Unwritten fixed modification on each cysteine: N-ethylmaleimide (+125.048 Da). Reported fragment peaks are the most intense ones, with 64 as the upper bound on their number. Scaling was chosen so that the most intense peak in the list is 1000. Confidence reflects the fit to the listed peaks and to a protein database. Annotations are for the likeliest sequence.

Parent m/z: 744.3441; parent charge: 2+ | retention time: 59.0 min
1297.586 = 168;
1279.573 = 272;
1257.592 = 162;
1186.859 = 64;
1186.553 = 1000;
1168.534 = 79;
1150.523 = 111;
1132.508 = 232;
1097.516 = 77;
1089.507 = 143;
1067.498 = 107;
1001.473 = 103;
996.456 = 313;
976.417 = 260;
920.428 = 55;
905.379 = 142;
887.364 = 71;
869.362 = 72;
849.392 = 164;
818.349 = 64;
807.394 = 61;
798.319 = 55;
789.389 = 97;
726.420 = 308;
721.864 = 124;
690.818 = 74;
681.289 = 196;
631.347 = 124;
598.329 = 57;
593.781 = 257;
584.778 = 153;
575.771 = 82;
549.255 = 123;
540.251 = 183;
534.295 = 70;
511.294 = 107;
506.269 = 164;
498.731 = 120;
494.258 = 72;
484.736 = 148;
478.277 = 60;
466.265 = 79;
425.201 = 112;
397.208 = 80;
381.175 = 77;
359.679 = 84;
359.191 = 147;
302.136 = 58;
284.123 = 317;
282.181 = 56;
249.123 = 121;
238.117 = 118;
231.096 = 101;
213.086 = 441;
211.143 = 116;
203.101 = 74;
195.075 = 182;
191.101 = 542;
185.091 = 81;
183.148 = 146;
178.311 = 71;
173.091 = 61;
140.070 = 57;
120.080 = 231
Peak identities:
m/z 120.080: immonium F
m/z 173.091: y(2)-H2O
m/z 183.148: int(PL-CO)
m/z 191.101: y(2)
m/z 203.101: a(2)
m/z 211.143: int(PL)
m/z 213.086: b(2)-H2O
m/z 231.096: b(2)
m/z 249.123: int(FT)
m/z 282.181: int(APL)
m/z 284.123: b(3)-H2O
m/z 302.136: b(3)
m/z 381.175: b(4)-H2O
m/z 494.258: b(5)-H2O
m/z 506.269: int(PLASH)
m/z 584.778: y(11)-H2O^2+
m/z 593.781: y(11)^2+
m/z 681.289: y(6)
m/z 690.818: b(13)-H2O^2+
m/z 789.389: b(8)-H2O
m/z 807.394: b(8)
m/z 818.349: y(7)
m/z 887.364: y(8)-H2O
m/z 905.379: y(8)
m/z 976.417: y(9)
m/z 1001.473: b(10)-H2O
m/z 1089.507: y(10)
m/z 1132.508: b(11)-H2O
m/z 1150.523: b(11)
m/z 1168.534: y(11)-H2O
m/z 1186.553: y(11)
m/z 1257.592: y(12)
m/z 1279.573: b(12)-H2O
m/z 1297.586: b(12)
Top hit: ETAPLASHPDMFTA (99%)
Modified residues: none; Calculated mass: 1486.6762 Da; Matched intensity: 64%; Bonds covered: 9 of 13; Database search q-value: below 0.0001; Specificity: one end was not made by the enzyme

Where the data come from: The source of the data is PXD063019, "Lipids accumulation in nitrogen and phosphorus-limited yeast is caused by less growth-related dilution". Organisms in this study: Yarrowia lipolytica and Rhodotorula toruloides. Conditions of this sample: strain: IFO0880; material: cells; method: label-free data-dependent acquisition, Orbitrap Fusion Lumos. Protein digestion was performed with trypsin. MS2 fragmentation method: HCD.